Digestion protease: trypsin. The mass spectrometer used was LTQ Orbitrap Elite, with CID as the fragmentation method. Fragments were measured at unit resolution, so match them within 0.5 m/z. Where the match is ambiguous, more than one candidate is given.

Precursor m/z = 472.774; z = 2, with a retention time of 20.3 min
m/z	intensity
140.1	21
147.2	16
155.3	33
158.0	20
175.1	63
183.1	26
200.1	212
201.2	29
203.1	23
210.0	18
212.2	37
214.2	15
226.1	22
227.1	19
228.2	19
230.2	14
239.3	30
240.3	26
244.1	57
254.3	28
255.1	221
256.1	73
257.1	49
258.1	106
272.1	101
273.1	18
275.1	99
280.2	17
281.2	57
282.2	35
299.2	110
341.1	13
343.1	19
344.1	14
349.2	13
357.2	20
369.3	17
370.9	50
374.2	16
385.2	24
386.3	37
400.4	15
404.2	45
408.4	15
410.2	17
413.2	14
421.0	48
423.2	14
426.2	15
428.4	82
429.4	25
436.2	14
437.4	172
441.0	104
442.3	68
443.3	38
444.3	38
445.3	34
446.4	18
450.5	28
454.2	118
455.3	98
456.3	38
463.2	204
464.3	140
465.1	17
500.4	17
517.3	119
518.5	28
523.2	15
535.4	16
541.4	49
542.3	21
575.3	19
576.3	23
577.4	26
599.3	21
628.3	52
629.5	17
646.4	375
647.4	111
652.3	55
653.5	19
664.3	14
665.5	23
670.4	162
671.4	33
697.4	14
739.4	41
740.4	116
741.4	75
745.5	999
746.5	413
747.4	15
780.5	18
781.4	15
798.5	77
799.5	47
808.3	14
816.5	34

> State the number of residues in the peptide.
The peptide is 8 residues long.

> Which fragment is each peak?
275.1 → y2 +QK
404.2 → y3 +E
517.3 → y4 +I
646.4 → y5 +E
745.5 → y6 +V
437.4 → y7++ +K
200.1 → b2 +AK
299.2 → b3 +V
541.4 → b5 +EI
670.4 → b6 +E
798.5 → b7 +Q
258.1 → y2-NH3
386.3 → y3-H2O
628.3 → y5-H2O
183.1 → b2-NH3
281.2 → b3-H2O
652.3 → b6-H2O
428.4 → b4 or y7-H2O++
518.5 → y4 13C
542.3 → b5 13C
629.5 → y5-H2O 13C
647.4 → y5 13C
671.4 → b6 13C
746.5 → y6 13C
799.5 → b7 13C

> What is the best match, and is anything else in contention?
AKVEIEQK, 99%

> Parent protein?
DNA gyrase subunit A (gyrA, A0A7V9Z5B1), residues 245 to 252.

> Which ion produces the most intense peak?
For m/z 745.5, the assignment is y6: the last 6 residues (VEIEQK), charge 1+.

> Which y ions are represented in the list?
y2, y3, y4, y5, y6 and y7.